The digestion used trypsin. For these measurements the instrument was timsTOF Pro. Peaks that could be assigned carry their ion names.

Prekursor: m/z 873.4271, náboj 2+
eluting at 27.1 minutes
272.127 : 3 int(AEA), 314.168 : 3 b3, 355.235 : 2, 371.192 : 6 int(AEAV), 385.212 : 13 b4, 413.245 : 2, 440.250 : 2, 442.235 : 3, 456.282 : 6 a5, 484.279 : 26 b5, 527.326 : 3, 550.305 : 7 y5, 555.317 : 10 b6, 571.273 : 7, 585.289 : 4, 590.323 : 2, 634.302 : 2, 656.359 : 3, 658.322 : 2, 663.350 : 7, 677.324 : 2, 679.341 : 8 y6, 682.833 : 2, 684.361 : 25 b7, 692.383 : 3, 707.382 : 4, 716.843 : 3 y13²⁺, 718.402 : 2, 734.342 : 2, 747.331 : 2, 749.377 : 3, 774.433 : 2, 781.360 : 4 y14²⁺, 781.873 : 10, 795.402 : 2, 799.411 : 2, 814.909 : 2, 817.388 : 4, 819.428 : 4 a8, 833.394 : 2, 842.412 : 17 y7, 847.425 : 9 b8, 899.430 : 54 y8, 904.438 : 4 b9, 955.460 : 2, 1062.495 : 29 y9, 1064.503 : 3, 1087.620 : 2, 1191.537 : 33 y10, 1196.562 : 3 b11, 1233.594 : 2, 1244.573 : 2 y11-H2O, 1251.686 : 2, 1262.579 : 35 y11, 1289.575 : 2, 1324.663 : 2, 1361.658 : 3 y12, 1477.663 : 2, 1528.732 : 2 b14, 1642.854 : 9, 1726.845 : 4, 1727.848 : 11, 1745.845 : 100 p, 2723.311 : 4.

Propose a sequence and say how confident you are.
  IAEAVAEYGYEQGFAK 99%

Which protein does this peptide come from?
Malic enzyme (L914_02579, W2NZV3), residues 505 to 520 (not unique: other genes encoding it, 4).